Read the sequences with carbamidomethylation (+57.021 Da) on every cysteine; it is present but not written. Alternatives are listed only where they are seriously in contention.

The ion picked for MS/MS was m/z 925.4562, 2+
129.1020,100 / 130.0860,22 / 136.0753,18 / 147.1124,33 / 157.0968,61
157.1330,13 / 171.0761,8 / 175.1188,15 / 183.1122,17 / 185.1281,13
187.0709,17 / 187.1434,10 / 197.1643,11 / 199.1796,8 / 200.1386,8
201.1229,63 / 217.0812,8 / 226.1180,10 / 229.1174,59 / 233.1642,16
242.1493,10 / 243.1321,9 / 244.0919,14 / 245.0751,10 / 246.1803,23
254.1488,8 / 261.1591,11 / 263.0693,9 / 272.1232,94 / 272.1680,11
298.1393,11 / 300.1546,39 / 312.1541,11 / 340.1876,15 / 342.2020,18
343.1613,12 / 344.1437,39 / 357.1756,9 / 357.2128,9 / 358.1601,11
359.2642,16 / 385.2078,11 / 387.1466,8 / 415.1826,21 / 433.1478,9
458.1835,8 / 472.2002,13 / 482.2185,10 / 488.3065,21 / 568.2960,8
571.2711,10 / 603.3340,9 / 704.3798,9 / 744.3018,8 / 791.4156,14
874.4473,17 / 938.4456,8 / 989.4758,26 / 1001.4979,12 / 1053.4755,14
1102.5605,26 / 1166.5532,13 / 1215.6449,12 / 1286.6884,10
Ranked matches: unassigned
Precursor neutral mass: 1848.898 Da

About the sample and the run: For digestion, trypsin was used. Ions fragmented via HCD.